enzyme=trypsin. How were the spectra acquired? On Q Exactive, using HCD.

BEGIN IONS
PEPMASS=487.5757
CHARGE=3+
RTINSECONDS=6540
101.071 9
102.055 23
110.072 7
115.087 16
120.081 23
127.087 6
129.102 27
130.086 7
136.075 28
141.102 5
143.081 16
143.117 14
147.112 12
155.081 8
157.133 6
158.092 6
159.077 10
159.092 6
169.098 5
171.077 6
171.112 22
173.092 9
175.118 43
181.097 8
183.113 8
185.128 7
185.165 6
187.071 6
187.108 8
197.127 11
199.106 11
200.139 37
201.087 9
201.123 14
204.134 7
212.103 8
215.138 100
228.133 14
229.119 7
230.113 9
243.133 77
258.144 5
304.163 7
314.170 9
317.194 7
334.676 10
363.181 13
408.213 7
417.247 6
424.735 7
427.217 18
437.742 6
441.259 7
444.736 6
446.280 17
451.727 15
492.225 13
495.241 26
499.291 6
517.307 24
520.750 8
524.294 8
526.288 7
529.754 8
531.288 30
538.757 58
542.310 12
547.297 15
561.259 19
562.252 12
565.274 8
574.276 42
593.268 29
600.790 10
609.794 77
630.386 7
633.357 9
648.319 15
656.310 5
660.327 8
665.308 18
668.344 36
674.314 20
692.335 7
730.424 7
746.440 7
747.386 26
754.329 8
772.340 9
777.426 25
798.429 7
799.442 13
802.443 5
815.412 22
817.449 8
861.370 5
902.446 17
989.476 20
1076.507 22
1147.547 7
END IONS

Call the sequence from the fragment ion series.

The precursor m/z of 487.5757 at charge 3+ translates to a neutral mass of 1459.705 Da.

y series, reading in from the C-terminus, initial value water plus a proton (19.018):
y1 175.118: +156.100 = R
y2 304.163: +129.045 = E
y3 417.247: +113.084 = L/I
y4 531.288: +114.041 = N
y5 668.344: +137.056 = H
y6 815.412: +147.068 = F
y7 902.446: +87.034 = S
y8 989.476: +87.030 = S
y9 1076.507: +87.031 = S
y10 1147.547: +71.040 = A
From the last y ion to the whole peptide (MH+): 313.17 = a stretch that the mass alone does not identify

b series, read from the N-terminus, starting from a proton (1.007):
b2 243.133: +242.126 = a gap that fits E + L/I, or K + N (order open)
b3 314.170: +71.037 = A

So far the sequence reads (242.126 Da)AASSSFHNLER, with masses in place of the unread parts. I and L are not distinguished.

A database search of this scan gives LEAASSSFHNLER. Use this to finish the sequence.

242.126 Da is LE, whose residues add up to 242.127.
Calculated mass 1459.706 Da; observed 1459.705 Da.

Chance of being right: 0.99
Annotated peaks:
102.055 → immonium E
110.072 → immonium H
115.087 → internal AA-28
120.081 → immonium F
143.081 → internal AA
158.092 → y(1)-17
159.077 → internal AS
173.092 → internal EA-28
175.118 → y(1)
200.139 → internal NL-28
201.087 → internal EA
212.103 → internal AAS-18
215.138 → a(2)
228.133 → internal NL
230.113 → internal AAS
243.133 → b(2)
304.163 → y(2)
314.170 → b(3)
334.676 → y(5)^2+
408.213 → y(6)^2+
417.247 → y(3)
451.727 → y(7)^2+
495.241 → y(8)^2+
529.754 → y(9)-18^2+
531.288 → y(4)
538.757 → y(9)^2+
565.274 → y(10)-18^2+
574.276 → y(10)^2+
600.790 → y(11)-18^2+
609.794 → y(11)^2+
665.308 → y(12)-18^2+
668.344 → y(5)
674.314 → y(12)^2+
815.412 → y(6)
902.446 → y(7)
989.476 → y(8)
1076.507 → y(9)
1147.547 → y(10)